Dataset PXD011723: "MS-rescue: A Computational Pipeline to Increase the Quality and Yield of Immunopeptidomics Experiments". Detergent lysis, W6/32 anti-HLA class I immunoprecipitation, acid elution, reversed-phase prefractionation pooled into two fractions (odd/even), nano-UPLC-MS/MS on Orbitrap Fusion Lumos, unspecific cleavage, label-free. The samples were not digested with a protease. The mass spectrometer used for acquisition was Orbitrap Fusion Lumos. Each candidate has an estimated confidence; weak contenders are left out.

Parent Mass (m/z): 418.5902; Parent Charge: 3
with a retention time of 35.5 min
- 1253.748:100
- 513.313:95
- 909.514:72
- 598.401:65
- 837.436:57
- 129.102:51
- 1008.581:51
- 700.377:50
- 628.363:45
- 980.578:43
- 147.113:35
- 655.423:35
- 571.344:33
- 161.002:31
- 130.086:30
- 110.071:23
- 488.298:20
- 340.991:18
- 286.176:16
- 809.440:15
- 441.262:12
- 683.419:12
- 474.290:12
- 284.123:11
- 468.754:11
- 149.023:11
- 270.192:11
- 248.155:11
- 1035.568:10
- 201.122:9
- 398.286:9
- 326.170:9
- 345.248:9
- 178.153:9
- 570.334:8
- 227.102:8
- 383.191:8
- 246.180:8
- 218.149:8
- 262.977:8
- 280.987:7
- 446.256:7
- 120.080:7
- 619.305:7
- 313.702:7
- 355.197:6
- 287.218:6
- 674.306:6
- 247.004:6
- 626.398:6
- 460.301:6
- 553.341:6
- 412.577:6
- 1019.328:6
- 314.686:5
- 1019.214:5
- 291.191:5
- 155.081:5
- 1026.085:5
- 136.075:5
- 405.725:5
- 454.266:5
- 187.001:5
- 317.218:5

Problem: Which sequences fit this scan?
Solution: RLKDIGPEVVK
Confidence in the match: 99%
Next best: n/a

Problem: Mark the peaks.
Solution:
y1 147.113
y2 246.180
y3 345.248
y4 474.290
y5 571.344
y5^2+ 286.176
y6 628.363
y6^2+ 314.686
b2 270.192
b3 398.286
b4 513.313
b5 626.398
b5^2+ 313.702
b6 683.419
b8 909.514
b9 1008.581
y1-18 129.102
y1-17 130.086
b4-18^2+ 248.155
b8-18^2+ 446.256
a5 598.401
a6 655.423
prec 1253.748
int GPE 284.123
int PEV 326.170
int DIGP 383.191

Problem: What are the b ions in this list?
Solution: b2, b3, b4, b5, b6, b8 and b9.